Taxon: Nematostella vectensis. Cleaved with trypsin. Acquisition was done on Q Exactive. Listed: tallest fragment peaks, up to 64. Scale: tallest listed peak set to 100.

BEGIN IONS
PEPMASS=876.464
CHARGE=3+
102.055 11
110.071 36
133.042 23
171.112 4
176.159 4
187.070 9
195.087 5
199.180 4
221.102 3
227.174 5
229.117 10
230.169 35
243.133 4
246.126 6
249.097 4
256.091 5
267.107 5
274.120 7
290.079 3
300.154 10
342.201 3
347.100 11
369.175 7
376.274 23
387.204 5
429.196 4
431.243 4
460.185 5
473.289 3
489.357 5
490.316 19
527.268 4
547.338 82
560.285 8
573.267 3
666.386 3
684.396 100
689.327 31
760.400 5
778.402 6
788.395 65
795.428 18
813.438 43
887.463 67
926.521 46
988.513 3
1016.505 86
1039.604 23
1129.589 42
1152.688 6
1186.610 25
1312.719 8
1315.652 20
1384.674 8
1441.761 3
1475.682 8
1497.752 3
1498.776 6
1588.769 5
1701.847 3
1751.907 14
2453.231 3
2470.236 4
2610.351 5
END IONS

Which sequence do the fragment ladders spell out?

Precursor (3+) at m/z 876.464: neutral mass 2626.370 Da.

Take water plus a proton (19.018) as the start and read the y series from the C-terminus:
y1 376.274: +357.256 = K(+229.16)
y2 490.316: +114.042 = N
y3 547.338: +57.022 = G
y4 684.396: +137.058 = H
y5 813.438: +129.042 = E
y6 926.521: +113.083 = L/I
y7 1039.604: +113.083 = L/I
y8 1152.688: +113.084 = L/I
y9 1312.719: +160.031 = C(+57.02)
y10 1441.761: +129.042 = E
y11 1498.776: +57.015 = G
From the last y ion up to MH+: 1128.60 = an unassigned stretch

Start at 1.007 (a proton) and follow the b series from the N-terminus:
b2 431.243: +430.236 = a gap (could be N + S, after taking off the terminal +229.16, in either order)
b3 560.285: +129.042 = E
b4 689.327: +129.042 = E
b5 788.395: +99.068 = V
b6 887.463: +99.068 = V
b7 1016.505: +129.042 = E
b8 1129.589: +113.084 = L/I
b9 1186.610: +57.021 = G
b10 1315.652: +129.042 = E
b11 1475.682: +160.030 = C(+57.02)
b12 1588.769: +113.087 = L/I
b13 1701.847: +113.078 = L/I

That gives {430.236}EEVVELGEC[+57.0215]LLLEHGNK[+229.1629]; these steps do not settle the rest. Leu and Ile weigh the same, so both are written L.

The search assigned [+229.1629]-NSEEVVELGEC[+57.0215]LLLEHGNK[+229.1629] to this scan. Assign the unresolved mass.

430.236: [+229.1629]-NS, 430.238 by calculation
The peptide's calculated mass is 2626.368 Da.

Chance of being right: 99%
Matched peaks: 102.055 (Imm-E), 110.071 (Imm-H), 133.042 (Imm-C(cam)), 171.112 (int LG), 187.070 (int GE), 195.087 (int HG), 199.180 (int LL-CO), 227.174 (int LL), 229.117 (int EV), 230.169 (intact tag), 243.133 (int EL), 246.126 (int C[+57.0215]L-CO), 249.097 (int EH-H2O), 267.107 (int EH), 274.120 (int C[+57.0215]L), 290.079 (int EC[+57.0215]), 300.154 (int ELG), 342.201 (int VEL), 347.100 (int GEC[+57.0215]), 376.274 (y1), 387.204 (int C[+57.0215]LL), 429.196 (int ELGE), 431.243 (b2), 460.185 (int LGEC[+57.0215]), 473.289 (y2-NH3), 490.316 (y2), 547.338 (y3), 560.285 (b3), 666.386 (y4-H2O), 684.396 (y4), 689.327 (b4), 760.400 (a5), 788.395 (b5), 795.428 (y5-H2O), 813.438 (y5), 887.463 (b6), 926.521 (y6), 988.513 (a7), 1016.505 (b7), 1039.604 (y7), 1129.589 (b8), 1152.688 (y8), 1186.610 (b9), 1312.719 (y9), 1315.652 (b10), 1441.761 (y10), 1475.682 (b11), 1498.776 (y11), 1588.769 (b12), 1701.847 (b13)